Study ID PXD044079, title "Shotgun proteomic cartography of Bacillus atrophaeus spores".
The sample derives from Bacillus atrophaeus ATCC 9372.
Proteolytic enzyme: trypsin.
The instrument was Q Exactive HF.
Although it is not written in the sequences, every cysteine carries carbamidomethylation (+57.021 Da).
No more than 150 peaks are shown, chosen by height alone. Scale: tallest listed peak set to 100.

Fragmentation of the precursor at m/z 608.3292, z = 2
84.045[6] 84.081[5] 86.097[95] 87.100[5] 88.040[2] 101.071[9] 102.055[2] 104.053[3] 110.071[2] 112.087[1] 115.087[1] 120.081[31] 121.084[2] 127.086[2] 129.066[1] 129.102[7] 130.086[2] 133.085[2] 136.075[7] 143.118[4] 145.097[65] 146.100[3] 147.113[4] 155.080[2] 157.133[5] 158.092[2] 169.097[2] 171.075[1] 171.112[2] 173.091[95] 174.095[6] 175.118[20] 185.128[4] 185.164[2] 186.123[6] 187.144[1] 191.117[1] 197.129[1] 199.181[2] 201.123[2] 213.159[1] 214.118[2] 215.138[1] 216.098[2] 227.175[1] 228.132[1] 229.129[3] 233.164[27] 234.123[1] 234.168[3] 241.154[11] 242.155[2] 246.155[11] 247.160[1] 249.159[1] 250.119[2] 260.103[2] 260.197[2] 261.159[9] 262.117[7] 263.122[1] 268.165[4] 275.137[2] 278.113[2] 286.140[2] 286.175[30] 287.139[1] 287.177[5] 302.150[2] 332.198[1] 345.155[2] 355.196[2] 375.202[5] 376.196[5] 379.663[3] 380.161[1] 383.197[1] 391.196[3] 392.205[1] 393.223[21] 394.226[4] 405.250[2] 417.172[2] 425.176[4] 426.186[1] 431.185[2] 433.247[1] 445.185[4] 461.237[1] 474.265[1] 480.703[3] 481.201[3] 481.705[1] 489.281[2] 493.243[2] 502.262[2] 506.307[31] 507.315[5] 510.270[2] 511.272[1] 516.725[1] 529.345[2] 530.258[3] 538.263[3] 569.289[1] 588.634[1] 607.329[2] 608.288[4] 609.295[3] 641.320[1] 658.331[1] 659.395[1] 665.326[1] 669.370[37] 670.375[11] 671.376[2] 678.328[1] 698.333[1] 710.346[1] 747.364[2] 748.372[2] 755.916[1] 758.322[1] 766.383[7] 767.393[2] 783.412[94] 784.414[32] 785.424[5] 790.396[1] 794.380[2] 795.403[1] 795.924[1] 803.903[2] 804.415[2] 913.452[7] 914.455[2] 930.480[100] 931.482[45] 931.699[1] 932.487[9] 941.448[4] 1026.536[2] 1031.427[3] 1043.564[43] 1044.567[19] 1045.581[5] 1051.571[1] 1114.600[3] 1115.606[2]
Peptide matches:
1) TALFNYLFAR | very high, 99%
PTMs: none; Elemental formula: C59H86N14O14; Matched intensity: 83%; From protein: Glutamate--tRNA ligase (gltX, A0ABN3ZL38); Protein positions: 24-33; Taxon: Bacillus atrophaeus; Measured neutral mass: 1214.644 Da
Interpreted peaks: imm L/I = 86.097; imm L/I isotope = 87.100; imm R-NH3 = 112.087; imm F = 120.081; imm F isotope = 121.084; imm Y = 136.075; a2 = 145.097; a2 isotope = 146.100; b2-H2O = 155.080; internal AL-CO = 157.133; y1-NH3 = 158.092; b2 = 173.091; b2 isotope = 174.095; y1 = 175.118; internal AL = 185.128; y2-NH3 = 229.129; internal LF-CO = 233.164; internal FN-CO = 234.123; internal LF-CO isotope = 234.168; y2 = 246.155; y2 isotope = 247.160; internal NY-CO = 250.119; internal LF = 261.159; internal FN = 262.117; internal FN isotope = 263.122; b3-H2O = 268.165; internal NY = 278.113; b3 = 286.175; b3 isotope = 287.177; internal ALF = 332.198; internal LFN = 375.202; y3-NH3 = 376.196; internal NYL = 391.196; y6++ = 392.205; y3 = 393.223; y3 isotope = 394.226; a4 = 405.250; b4 = 433.247; y4-NH3 = 489.281; y4 = 506.307; y4 isotope = 507.315; b5-NH3 = 530.258; internal LFNY = 538.263; y5 = 669.370; y5 isotope = 670.375; y5 2nd isotope = 671.376; b6 = 710.346; y6-NH3 = 766.383; y6-NH3 isotope = 767.393; y6 = 783.412; y6 isotope = 784.414; y6 2nd isotope = 785.424; y7-NH3 = 913.452; y7-NH3 isotope = 914.455; y7 = 930.480; y7 isotope = 931.482; y7 2nd isotope = 932.487; y8-NH3 = 1026.536; y8 = 1043.564; y8 isotope = 1044.567; y9 = 1114.600; y9 isotope = 1115.606